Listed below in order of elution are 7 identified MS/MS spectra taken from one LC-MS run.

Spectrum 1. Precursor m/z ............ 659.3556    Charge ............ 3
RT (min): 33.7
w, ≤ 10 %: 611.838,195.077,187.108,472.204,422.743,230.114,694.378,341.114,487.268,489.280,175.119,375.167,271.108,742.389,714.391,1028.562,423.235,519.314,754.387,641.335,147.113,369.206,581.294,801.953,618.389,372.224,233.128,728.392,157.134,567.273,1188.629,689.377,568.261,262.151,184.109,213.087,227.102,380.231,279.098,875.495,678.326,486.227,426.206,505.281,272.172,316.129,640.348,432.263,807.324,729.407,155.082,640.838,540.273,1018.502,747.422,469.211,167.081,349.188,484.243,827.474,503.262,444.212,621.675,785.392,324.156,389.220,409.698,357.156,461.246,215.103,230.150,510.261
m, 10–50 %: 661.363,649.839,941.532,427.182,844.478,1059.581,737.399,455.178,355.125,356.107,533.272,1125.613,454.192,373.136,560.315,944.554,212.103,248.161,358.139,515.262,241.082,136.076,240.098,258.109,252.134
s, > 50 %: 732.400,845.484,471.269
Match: NPYKPPGPPSPPEVSAITK (prob. 0.99)
Elemental formula: C91H142N22O27
Intensity explained: 33%
Bond coverage: 14 of 18
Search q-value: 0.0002
Fragment matches: 471.269 -> y9^2+, 941.532 -> y9, 844.478 -> y8, 737.399 -> y15^2+, 533.272 -> internal PPGPPS, 1125.613 -> y11, 212.103 -> b2, 248.161 -> y2, 358.139 -> b3-17, 136.076 -> Y immonium, 252.134 -> b4^2+, 611.838 -> y12^2+, 195.077 -> b2-17, 422.743 -> y8^2+, 375.167 -> b3, 1028.562 -> y10, 519.314 -> y5, 754.387 -> b7, 147.113 -> y1, 581.294 -> internal PPEVSA, 618.389 -> y6, 728.392 -> y15-18^2+, 184.109 -> a2, 380.231 -> internal KPPG, 640.348 -> y13^2+, 1018.502 -> b10-17, 747.422 -> y7, 349.188 -> b6^2+, 484.243 -> internal PEVSA, 503.262 -> b4, 324.156 -> internal PPE, 389.220 -> internal PYK, 357.156 -> b3-18, 230.150 -> y2-18

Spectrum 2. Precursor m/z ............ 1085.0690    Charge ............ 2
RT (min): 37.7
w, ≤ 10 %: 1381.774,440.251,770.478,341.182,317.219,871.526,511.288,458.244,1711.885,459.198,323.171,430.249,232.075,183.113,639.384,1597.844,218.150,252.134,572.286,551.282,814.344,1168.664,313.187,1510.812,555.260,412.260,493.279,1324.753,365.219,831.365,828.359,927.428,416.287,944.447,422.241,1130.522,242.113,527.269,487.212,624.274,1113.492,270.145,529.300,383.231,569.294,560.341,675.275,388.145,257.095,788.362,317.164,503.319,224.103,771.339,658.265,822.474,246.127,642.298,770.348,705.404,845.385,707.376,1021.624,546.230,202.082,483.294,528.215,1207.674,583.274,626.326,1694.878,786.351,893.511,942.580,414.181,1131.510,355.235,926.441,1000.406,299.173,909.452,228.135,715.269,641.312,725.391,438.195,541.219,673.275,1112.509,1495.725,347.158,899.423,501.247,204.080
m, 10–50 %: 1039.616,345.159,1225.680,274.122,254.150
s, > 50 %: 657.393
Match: IC(+57.02)AINSEGVGEPATIPGSVVAK (prob. 0.99)
Elemental formula: C93H157N25O32S
Intensity explained: 78%
Bond coverage: 18 of 21
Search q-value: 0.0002
Fragment matches: 657.393 -> y7, 1039.616 -> y11, 345.159 -> b3, 1225.680 -> y13, 274.122 -> b2, 1381.774 -> y15, 440.251 -> internal PGSVV, 770.478 -> y8, 341.182 -> internal PGSV, 317.219 -> y3, 871.526 -> y9, 511.288 -> internal PGSVVA, 458.244 -> b4, 1711.885 -> y18, 430.249 -> a4, 232.075 -> internal C(+57.02)A, 639.384 -> y7-18, 1597.844 -> y17, 218.150 -> y2, 252.134 -> internal PAT-18, 572.286 -> b5, 1168.664 -> y12, 1510.812 -> y16, 555.260 -> b5-17, 1324.753 -> y14, 828.359 -> b8-17, 927.428 -> b9-17, 416.287 -> y4, 944.447 -> b9, 1130.522 -> b11, 242.113 -> internal PGS, 1113.492 -> b11-17, 270.145 -> internal PAT, 383.231 -> internal PATI, 560.341 -> y6, 388.145 -> internal NSEG, 788.362 -> b7, 317.164 -> a3, 503.319 -> y5, 224.103 -> internal PGS-18, 771.339 -> b7-17, 246.127 -> a2, 642.298 -> b6-17, 770.348 -> b7-18, 845.385 -> b8, 202.082 -> internal NS, 1207.674 -> y13-18, 926.441 -> b9-18, 299.173 -> internal AIN, 228.135 -> internal IN, 641.312 -> b6-18, 1112.509 -> b11-18, 204.080 -> internal C(+57.02)A-28

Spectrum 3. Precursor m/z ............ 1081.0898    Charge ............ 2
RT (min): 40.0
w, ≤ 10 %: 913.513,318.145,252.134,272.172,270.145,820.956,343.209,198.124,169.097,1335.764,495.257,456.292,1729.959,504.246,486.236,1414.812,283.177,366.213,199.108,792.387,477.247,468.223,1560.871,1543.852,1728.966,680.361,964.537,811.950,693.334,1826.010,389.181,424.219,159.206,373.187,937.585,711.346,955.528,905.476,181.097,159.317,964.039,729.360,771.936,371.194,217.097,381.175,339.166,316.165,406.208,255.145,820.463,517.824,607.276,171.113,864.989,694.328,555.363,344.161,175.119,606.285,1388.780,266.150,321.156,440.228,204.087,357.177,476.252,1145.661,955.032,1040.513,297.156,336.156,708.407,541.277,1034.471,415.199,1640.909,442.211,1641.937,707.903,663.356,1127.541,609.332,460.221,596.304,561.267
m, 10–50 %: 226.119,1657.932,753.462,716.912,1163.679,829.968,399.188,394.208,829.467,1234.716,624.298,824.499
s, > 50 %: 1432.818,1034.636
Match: FSTPAPQPTAEPLAPTVLAPR (prob. 0.99)
Elemental formula: C99H157N25O29
Intensity explained: 88%
Bond coverage: 18 of 20
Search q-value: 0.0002
Fragment matches: 1432.818 -> y14, 1034.636 -> y10, 226.119 -> internal PQ, 1657.932 -> y16, 753.462 -> y7, 716.912 -> y14^2+, 1163.679 -> y11, 829.968 -> y16^2+ isotope, 399.188 -> internal PTAE, 394.208 -> internal PAPQ, 829.467 -> y16^2+, 1234.716 -> y12, 624.298 -> internal PQPTAE, 824.499 -> y8, 913.513 -> y18^2+, 318.145 -> b3-18, 252.134 -> internal TPA-18, 272.172 -> y2, 270.145 -> internal TPA, 820.956 -> y16-17^2+, 343.209 -> y3, 198.124 -> internal PQ-28, 169.097 -> internal PA, 1335.764 -> y13, 495.257 -> internal PQPTA, 456.292 -> y4, 1729.959 -> y17 isotope, 504.246 -> b5, 486.236 -> b5-18, 1414.812 -> y14-18, 199.108 -> internal TP, 1560.871 -> y15, 1543.852 -> y15-17, 1728.966 -> y17, 964.537 -> y19^2+ isotope, 1826.010 -> y18, 424.219 -> internal PQPT, 937.585 -> y9, 711.346 -> b7-18, 955.528 -> y19-17^2+, 181.097 -> internal TP-18, 964.039 -> y19^2+, 729.360 -> b7, 771.936 -> y15-18^2+, 217.097 -> b2-18, 255.145 -> y2-17, 820.463 -> y16-18^2+, 517.824 -> y10^2+, 171.113 -> internal TP-28, 864.989 -> y17^2+, 555.363 -> y5, 175.119 -> y1, 266.150 -> internal PAP, 357.177 -> internal STPA, 476.252 -> a5, 1145.661 -> y11-18, 955.032 -> y19-18^2+, 297.156 -> internal APQ, 336.156 -> b3, 708.407 -> y14-18^2+ isotope, 415.199 -> b4-18, 1640.909 -> y16-17, 707.903 -> y14-18^2+, 1127.541 -> b11

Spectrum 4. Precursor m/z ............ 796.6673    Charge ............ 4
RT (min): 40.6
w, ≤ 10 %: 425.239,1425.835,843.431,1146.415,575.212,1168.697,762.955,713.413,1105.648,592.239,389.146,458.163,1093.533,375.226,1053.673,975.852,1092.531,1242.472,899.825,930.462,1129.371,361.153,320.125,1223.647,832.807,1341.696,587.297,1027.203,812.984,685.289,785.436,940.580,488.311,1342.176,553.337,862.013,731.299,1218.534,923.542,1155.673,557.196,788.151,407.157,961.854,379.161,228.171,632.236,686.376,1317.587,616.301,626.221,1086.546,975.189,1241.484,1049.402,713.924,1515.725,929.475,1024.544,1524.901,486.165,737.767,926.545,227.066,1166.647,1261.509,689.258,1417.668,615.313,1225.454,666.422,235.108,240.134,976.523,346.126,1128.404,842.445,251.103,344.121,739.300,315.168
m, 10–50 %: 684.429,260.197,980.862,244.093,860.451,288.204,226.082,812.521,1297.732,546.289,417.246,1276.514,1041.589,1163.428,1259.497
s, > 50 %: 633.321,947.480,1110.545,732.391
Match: NEGGESDWVKTEEVVVKEDLQKPVLDLK (prob. 0.99)
Elemental formula: C140H227N35O49
Intensity explained: 29%
Bond coverage: 18 of 27
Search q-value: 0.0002
Fragment matches: 684.429 -> y6, 260.197 -> y2, 980.862 -> y26^3+, 244.093 -> b2, 226.082 -> b2-18, 812.521 -> y7, 1297.732 -> y11, 1041.589 -> y18^2+, 425.239 -> internal PVLD, 1425.835 -> y12, 1168.697 -> y10, 762.955 -> y13^2+, 713.413 -> y12^2+, 1105.648 -> y19^2+, 389.146 -> internal SDW, 375.226 -> y3, 1053.673 -> y9, 899.825 -> y23^3+, 940.580 -> y8, 488.311 -> y4, 862.013 -> y15^2+, 731.299 -> b13^2+, 923.542 -> y8-17, 961.854 -> y25^3+, 1524.901 -> y13, 926.545 -> y16^2+, 227.066 -> b2-17, 666.422 -> y6-18
Further peaks fit a co-eluting peptide: GDFSNANNNDNIYSQVSEELR (3+), giving 288.204 -> y2, 320.125 -> b3, 407.157 -> b4, 417.246 -> y3, 546.289 -> y4, 592.239 -> b6, 633.321 -> y5, 732.391 -> y6, 860.451 -> y7, 947.480 -> y8, 1110.545 -> y9, 1163.428 -> b11, 1276.514 -> b12

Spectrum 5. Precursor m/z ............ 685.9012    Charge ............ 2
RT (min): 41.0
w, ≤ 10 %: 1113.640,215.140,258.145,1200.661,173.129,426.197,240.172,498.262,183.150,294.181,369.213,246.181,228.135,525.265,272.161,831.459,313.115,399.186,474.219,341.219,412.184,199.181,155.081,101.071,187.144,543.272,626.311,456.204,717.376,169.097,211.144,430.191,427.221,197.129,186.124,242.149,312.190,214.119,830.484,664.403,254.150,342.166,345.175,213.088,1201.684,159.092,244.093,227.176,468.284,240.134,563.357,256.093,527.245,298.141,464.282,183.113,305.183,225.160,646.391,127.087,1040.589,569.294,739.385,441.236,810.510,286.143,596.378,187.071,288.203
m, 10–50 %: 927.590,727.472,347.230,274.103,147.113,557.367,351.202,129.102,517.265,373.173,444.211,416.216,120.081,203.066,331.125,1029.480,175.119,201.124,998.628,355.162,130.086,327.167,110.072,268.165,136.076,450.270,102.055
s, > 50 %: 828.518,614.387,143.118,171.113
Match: GLSDAVTIGPITVK (prob. 0.99)
Elemental formula: C61H107N15O20
Intensity explained: 67%
Bond coverage: 11 of 13
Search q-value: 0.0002
Fragment matches: 828.518 -> y8, 614.387 -> y6, 143.118 -> a2, 171.113 -> b2, 927.590 -> y9, 727.472 -> y7, 347.230 -> y3, 274.103 -> internal SDA, 147.113 -> y1, 557.367 -> y5, 129.102 -> y1-18, 373.173 -> b4, 444.211 -> b5, 416.216 -> a5, 203.066 -> internal SD, 201.124 -> internal LS, 998.628 -> y10, 355.162 -> b4-18, 130.086 -> y1-17, 268.165 -> internal IGP, 215.140 -> internal TI, 258.145 -> b3, 173.129 -> internal LS-28, 426.197 -> b5-18, 183.150 -> internal PI-28, 294.181 -> internal PIT-18, 369.213 -> internal TIGP, 246.181 -> y2, 525.265 -> b6-18, 272.161 -> internal AVT, 155.081 -> internal GP, 187.144 -> internal TI-28, 626.311 -> b7-18, 211.144 -> internal PI, 197.129 -> internal TI-18, 312.190 -> internal PIT, 254.150 -> internal AVT-18, 345.175 -> a4, 240.134 -> b3-18, 256.093 -> internal SDA-18, 183.113 -> internal LS-18, 127.087 -> internal GP-28, 810.510 -> y8-18, 286.143 -> internal DAV, 596.378 -> y6-18, 187.071 -> internal DA

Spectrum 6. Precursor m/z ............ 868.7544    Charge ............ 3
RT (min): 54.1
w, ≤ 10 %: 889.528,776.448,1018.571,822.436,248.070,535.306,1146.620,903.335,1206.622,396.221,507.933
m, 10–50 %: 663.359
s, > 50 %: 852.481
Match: SC(+57.02)FQPLFQFGDMQEIIQNFVR (prob. 0.90)
Elemental formula: C118H174N30O33S2
Intensity explained: 29%
Bond coverage: 7 of 20
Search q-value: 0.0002
Fragment matches: 663.359 -> y5, 889.528 -> y7, 776.448 -> y6, 1018.571 -> y8, 248.070 -> b2, 535.306 -> y4, 1146.620 -> y9

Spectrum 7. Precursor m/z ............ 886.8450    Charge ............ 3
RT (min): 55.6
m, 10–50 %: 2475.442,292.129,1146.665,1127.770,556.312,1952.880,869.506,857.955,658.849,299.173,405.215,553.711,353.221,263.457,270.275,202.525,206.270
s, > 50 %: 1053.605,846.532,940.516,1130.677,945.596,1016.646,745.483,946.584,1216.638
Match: VKLDQAGEVLYQALNAVTTAILTVK (prob. 0.90)
Elemental formula: C120H204N30O37
Intensity explained: 60%
Bond coverage: 8 of 24
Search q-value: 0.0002
Fragment matches: 1053.605 -> b10, 846.532 -> y8, 940.516 -> b9, 1130.677 -> y11, 945.596 -> y9, 1016.646 -> y10, 745.483 -> y7, 1216.638 -> b11, 292.129 -> internal YQ, 299.173 -> internal ALN, 405.215 -> internal LYQ

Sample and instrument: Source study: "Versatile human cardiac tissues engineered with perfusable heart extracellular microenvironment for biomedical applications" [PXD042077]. Biological source: Sus scrofa domesticus. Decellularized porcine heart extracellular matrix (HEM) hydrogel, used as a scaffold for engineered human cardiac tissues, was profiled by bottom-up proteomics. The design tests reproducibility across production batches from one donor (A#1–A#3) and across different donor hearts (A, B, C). Digestion of the proteins employed trypsin. Peptides were fragmented with HCD and the spectra were recorded on Q Exactive HF.